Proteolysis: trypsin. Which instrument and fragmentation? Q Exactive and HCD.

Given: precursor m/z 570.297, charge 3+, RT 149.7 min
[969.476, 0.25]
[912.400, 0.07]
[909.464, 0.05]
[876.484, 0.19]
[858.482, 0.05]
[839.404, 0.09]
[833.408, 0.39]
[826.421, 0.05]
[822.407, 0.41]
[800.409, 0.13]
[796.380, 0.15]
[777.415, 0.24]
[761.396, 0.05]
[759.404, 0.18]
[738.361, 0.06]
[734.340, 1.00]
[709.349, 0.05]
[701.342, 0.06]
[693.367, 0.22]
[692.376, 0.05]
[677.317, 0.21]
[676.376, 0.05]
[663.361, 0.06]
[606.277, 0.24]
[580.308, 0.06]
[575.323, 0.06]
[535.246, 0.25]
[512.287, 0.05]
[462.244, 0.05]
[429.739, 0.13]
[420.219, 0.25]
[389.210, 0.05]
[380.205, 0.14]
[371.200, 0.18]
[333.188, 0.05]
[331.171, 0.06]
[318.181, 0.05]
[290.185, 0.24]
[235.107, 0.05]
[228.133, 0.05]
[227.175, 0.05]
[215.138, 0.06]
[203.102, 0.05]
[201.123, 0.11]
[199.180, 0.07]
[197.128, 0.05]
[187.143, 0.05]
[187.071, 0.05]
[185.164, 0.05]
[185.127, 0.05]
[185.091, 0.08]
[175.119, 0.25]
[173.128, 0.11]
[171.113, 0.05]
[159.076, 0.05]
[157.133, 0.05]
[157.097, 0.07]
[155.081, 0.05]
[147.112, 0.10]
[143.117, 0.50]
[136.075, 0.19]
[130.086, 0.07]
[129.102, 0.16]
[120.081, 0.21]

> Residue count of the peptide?
Number of residues: 17.

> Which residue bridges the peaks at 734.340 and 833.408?
Gap: 99.068 | Match: valine (V) | Residue mass: 99.068

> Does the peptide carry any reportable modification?
Yes, record oxidation on M1.

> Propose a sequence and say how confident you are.
M[+15.9949]KSVITTVVGAADSASR
Match confidence: 90%
Also possible: nothing close

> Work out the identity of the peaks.
734.340 (y(8)); 833.408 (y(9)); 420.219 (y(4)); 175.119 (y(1)); 535.246 (y(5)); 606.277 (y(6)); 777.415 (b(7)); 677.317 (y(7)); 876.484 (b(8)); 759.404 (b(7)-H2O); 129.102 (internal VG-CO); 380.205 (b(7)-H2O^2); 429.739 (b(8)-H2O^2); 201.123 (internal TV); 173.128 (internal TV-CO); 185.091 (internal TT-H2O); 157.097 (internal VG); 215.138 (internal IT); 575.323 (b(5)); 389.210 (b(7)^2); 187.143 (internal IT-CO); 197.128 (internal IT-H2O); 187.071 (internal AD); 159.076 (internal SA); 333.188 (y(3)); 228.133 (internal VGA); 203.102 (internal TT)

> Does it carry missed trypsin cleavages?
Yes, 1: after K2.

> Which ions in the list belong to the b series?
b5, b7 and b8.